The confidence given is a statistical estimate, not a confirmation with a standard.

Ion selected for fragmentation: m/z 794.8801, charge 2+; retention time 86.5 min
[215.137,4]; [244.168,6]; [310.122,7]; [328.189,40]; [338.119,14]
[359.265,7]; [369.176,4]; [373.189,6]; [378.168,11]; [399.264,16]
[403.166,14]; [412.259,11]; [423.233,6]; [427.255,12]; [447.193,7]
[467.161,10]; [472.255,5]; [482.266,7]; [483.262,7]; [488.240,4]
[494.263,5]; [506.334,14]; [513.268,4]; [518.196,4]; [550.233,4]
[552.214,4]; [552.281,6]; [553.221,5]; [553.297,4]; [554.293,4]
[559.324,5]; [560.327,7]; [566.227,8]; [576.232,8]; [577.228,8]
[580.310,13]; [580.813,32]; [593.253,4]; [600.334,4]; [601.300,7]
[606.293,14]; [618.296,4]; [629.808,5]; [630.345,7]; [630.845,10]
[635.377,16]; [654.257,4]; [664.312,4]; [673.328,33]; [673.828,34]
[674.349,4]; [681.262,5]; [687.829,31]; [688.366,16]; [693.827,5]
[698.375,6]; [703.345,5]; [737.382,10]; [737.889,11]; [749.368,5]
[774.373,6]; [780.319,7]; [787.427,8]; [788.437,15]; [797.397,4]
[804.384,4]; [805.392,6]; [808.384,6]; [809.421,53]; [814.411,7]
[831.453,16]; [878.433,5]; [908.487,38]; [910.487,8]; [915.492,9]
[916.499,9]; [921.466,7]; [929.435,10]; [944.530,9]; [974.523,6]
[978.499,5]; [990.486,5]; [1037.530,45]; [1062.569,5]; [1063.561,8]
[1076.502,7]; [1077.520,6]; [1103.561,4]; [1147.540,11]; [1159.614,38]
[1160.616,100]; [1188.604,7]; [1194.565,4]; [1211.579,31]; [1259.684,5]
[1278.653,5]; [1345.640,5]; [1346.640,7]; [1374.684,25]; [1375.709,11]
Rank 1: DVYC[Propionamide]EVC[Propionamide]EFLVK (firm, 99%)
Mods: propionamide on C4 and propionamide on C7; Mass error: +9.0 ppm; Bonds covered: 8 of 11; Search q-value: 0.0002; Source protein: Prosaposin (PSAP, P07602); Organism: Homo sapiens; Neutral mass: 1587.746 Da; Termini: one end was not made by the enzyme; Residues whose order the peaks leave open: D1-V2, L10-K12
Marked peaks:
ion	m/z
y3	359.265
b3	378.168
C[Propionamide]EV internal	403.166
YC[Propionamide]E internal	467.161
y4	506.334
VC[Propionamide]EF internal	550.233
b4	552.214
VYC[Propionamide]E internal	566.227
y9++	606.293
y5	635.377
b5	681.262
y10++	687.829
b6	780.319
y6	809.421
y7	908.487
y8	1037.530
y9-NH3	1194.565
y9	1211.579

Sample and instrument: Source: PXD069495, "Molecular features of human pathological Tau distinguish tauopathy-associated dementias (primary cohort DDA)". The sample originates from Homo sapiens. The sample: material: cerebral cortex; clinical group: chronic traumatic encephalopathy; extract: sarkosyl-insoluble fraction. Proteolysis was carried out with trypsin. Spectra were acquired on timsTOF Pro.